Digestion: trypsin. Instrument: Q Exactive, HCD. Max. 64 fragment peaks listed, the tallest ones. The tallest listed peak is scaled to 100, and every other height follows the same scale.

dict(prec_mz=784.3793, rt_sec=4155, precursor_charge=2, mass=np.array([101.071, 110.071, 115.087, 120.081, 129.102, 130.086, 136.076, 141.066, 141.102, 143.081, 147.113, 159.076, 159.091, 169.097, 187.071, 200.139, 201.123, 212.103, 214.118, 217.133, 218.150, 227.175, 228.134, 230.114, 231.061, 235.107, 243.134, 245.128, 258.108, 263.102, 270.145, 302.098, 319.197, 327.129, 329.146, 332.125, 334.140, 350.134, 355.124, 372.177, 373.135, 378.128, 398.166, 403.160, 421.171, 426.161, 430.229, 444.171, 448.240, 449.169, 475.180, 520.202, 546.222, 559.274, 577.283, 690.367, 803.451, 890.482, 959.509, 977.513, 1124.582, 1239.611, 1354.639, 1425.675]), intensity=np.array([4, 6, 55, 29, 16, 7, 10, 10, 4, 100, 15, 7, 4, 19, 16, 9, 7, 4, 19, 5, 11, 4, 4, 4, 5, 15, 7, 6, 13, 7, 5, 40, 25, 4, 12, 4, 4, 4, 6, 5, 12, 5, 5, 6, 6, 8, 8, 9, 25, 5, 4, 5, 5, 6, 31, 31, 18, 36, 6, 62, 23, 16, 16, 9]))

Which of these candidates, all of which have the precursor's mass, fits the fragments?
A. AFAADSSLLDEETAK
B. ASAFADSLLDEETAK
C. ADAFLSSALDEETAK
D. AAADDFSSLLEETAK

Pick D, AAADDFSSLLEETAK. Matched b and y ions per candidate: 5 for A, 7 for B, 7 for C and 17 for D.

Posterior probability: 99%
Fragment assignments: 147.113 = y1, 218.150 = y2, 319.197 = y3, 448.240 = y4, 577.283 = y5, 690.367 = y6, 803.451 = y7, 890.482 = y8, 977.513 = y9, 1124.582 = y10, 1239.611 = y11, 1354.639 = y12, 1425.675 = y13, 143.081 = b2, 214.118 = b3, 329.146 = b4, 444.171 = b5, 129.102 = y1-H2O, 130.086 = y1-NH3, 200.139 = y2-H2O, 201.123 = y2-NH3, 430.229 = y4-H2O, 559.274 = y5-H2O, 959.509 = y9-H2O, 426.161 = b5-H2O, 115.087 = a2, 159.076 = internal-AD-CO, 187.071 = internal-AD, 227.175 = internal-LL, 231.061 = internal-DD, 235.107 = internal-FS, 243.134 = internal-LE, 258.108 = internal-AAD, 263.102 = internal-DF, 302.098 = internal-ADD, 332.125 = internal-DFS-H2O, 350.134 = internal-DFS, 372.177 = internal-LEE, 373.135 = internal-AADD, 378.128 = internal-DDF, 449.169 = internal-ADDF, 120.081 = Imm-F